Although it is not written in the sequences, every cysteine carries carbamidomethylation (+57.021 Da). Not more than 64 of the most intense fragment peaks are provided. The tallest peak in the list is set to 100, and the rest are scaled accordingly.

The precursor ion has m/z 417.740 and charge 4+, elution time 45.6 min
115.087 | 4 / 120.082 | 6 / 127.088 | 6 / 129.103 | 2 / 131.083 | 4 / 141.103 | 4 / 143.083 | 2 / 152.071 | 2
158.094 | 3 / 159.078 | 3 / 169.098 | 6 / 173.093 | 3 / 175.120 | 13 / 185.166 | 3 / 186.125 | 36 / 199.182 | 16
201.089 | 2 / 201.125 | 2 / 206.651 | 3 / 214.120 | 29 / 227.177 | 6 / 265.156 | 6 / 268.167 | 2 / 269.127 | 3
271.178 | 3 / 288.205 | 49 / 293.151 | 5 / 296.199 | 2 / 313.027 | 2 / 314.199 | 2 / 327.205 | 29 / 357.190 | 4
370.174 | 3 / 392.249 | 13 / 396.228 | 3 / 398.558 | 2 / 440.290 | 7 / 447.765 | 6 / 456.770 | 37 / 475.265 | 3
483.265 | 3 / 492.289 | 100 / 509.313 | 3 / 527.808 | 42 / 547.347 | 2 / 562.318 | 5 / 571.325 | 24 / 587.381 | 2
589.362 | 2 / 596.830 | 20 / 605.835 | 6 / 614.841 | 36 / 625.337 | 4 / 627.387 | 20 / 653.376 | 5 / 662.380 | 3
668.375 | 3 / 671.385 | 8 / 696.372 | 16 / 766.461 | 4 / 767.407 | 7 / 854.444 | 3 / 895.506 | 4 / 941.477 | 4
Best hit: NVIISSAAERPLEIR (prob. 0.90)
Modified residues: none; Chemical formula: C72H126N22O23; Calculated monoisotopic mass: 1666.9366 Da; Explained intensity: 79%; Bond coverage: 11 of 14; Protein match: Ribonuclease P protein subunit p30 (RPP30, P78346); Location: 184-198; Neutral mass: 1666.931 Da
Peak identities:
- 115.087: internal AA-CO
- 131.083: internal SA-CO
- 143.083: internal AA
- 158.094: y(1)-NH3
- 159.078: internal SA
- 173.093: internal AE-CO
- 175.120: y(1)
- 186.125: a(2)
- 199.182: internal II-CO
- 201.089: internal AE
- 201.125: internal IS
- 214.120: b(2)
- 227.177: internal II
- 271.178: y(2)-NH3
- 288.205: y(2)
- 314.199: y(5)²⁺
- 327.205: b(3)
- 357.190: internal AER
- 392.249: y(6)²⁺
- 440.290: b(4)
- 447.765: y(7)-H2O²⁺
- 456.770: y(7)²⁺
- 492.289: y(8)²⁺
- 509.313: b(5)-H2O
- 527.808: y(9)²⁺
- 562.318: y(10)-H2O²⁺
- 571.325: y(10)²⁺
- 605.835: y(11)-H2O²⁺
- 614.841: y(11)²⁺
- 627.387: y(5)
- 662.380: y(12)-H2O²⁺
- 671.385: y(12)²⁺
- 766.461: y(6)-NH3
- 895.506: y(7)-NH3

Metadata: The analysed material came from Homo sapiens. Proteins were cut into peptides with trypsin. The technique used to fragment the peptides was HCD.